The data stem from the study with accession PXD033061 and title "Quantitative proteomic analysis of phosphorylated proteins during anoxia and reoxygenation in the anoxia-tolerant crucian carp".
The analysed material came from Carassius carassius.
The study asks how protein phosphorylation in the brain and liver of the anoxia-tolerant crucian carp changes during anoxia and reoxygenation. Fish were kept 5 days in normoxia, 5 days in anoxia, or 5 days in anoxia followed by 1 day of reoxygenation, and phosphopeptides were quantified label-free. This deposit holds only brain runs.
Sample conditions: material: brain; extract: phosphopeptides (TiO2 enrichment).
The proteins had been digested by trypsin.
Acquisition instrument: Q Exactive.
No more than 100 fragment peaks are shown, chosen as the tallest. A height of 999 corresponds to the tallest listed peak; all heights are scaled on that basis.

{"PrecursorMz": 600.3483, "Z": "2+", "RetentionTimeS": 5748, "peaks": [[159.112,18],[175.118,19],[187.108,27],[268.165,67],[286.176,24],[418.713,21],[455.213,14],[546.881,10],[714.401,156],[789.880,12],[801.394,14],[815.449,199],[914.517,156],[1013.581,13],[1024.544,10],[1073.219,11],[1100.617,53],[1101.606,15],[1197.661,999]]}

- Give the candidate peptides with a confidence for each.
  VSVVTPEDILK (confident)

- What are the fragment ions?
  815.449 is y7, 914.517 is y8, 714.401 is y6, 268.165 is b3-18, 1100.617 is y10, 187.108 is b2, 286.176 is b3, 159.112 is a2, 455.213 is internal-PEDI, 1013.581 is y9

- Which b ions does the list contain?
  b2 and b3.

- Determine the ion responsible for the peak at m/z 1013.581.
  m/z 1013.581 represents y9, namely the last 9 residues (VVTPEDILK), charge 1+.

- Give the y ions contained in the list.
  y6, y7, y8, y9 and y10.